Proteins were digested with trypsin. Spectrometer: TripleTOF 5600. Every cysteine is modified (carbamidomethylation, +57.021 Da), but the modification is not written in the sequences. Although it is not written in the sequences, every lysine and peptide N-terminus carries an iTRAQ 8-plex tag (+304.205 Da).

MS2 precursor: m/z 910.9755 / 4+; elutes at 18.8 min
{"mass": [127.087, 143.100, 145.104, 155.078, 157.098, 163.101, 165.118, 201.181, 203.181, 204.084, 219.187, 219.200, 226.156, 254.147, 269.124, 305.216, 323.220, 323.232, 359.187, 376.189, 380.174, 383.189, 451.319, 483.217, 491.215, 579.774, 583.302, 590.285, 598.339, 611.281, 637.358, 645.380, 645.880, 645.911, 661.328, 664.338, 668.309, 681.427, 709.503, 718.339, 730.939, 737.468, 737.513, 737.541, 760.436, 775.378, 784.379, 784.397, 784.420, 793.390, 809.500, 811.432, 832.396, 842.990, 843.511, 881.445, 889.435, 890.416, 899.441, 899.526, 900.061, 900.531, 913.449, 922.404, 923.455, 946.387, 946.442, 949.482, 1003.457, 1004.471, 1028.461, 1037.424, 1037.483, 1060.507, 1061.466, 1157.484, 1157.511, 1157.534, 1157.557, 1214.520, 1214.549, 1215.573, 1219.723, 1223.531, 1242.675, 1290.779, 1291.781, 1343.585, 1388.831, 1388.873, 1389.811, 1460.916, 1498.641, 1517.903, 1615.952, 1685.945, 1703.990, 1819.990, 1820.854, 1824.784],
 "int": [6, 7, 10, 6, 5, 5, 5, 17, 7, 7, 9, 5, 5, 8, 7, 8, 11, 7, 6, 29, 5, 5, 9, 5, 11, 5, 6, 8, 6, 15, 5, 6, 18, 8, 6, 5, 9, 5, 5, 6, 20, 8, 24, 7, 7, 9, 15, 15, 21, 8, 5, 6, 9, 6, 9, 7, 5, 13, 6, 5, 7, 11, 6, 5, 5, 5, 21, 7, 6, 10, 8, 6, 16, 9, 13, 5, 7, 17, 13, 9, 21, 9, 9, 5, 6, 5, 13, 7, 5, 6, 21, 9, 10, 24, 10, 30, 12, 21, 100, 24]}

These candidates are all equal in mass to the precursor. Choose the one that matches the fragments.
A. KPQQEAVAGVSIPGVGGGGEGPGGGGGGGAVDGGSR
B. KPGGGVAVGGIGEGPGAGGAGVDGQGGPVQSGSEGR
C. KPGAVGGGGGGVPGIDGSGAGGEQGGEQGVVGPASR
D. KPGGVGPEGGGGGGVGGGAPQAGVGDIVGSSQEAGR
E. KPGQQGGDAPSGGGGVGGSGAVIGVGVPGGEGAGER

The answer is A, KPQQEAVAGVSIPGVGGGGEGPGGGGGGGAVDGGSR. The b and y ions that match come to 21 for A, 4 for B, 1 for C, 2 for D and 1 for E.

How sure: 99%
Peak assignments:
int PGV 254.147
int GPGG 269.124
y4 376.189
int PQQE 483.217
y5 491.215
y6 590.285
b6 2+ 645.880
y7 661.328
y8 718.339
b8 2+ 730.939
b1 737.513
y9 775.378
y10 832.396
b12-NH3 2+ 900.531
y12 946.442
y13 1003.457
y26-NH3 2+ 1004.471
y15 1157.534
y16 1214.549
b5 1219.723
b21 2+ 1242.675
b6 1290.779
y17 1343.585
b7 1389.811
b9 1517.903
b11 1703.990